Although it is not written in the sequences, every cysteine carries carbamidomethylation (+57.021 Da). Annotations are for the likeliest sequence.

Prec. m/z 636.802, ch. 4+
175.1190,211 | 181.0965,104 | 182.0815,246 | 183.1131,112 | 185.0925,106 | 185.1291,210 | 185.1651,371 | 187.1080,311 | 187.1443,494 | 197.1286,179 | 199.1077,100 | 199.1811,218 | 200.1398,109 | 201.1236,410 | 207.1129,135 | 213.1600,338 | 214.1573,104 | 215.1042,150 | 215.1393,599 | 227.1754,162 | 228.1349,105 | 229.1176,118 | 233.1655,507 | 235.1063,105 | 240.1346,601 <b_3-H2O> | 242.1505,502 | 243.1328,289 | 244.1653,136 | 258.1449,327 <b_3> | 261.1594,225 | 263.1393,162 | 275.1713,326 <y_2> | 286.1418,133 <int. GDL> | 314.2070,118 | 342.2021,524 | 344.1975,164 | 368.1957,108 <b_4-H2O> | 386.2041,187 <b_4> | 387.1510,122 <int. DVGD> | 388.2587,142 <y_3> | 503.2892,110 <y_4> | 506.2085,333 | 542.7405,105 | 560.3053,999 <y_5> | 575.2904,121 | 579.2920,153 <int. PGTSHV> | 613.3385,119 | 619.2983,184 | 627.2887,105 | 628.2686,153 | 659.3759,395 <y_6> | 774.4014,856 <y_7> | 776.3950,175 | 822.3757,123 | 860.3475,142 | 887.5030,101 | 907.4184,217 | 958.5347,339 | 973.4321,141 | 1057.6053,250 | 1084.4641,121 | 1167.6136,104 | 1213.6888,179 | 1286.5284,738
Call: GSLQPGTSHVNEFDSDVDVGDLQK [0.90]
Modifications: none; Monoisotopic mass: 2543.1776 Da; Matched intensity: 28%; Cleavages seen: 8 of 23; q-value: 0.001; Protein match: Pancreatic triacylglycerol lipase (Pnlip, Q6P8U6); Position in protein: 391-414; Taxon: Mus musculus; Precursor neutral mass: 2543.179 Da; Residues the ladder does not order: G1-L3, P5-V17, Q23-K24

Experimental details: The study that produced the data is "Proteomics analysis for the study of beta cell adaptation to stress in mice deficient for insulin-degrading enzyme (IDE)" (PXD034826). The analysed material came from Mus musculus. Conditions of this sample: strain: NOD; material: pancreatic islets. Protease: trypsin. Spectrometer: timsTOF. Charge deconvolution was applied to those fragments whose charge was readable.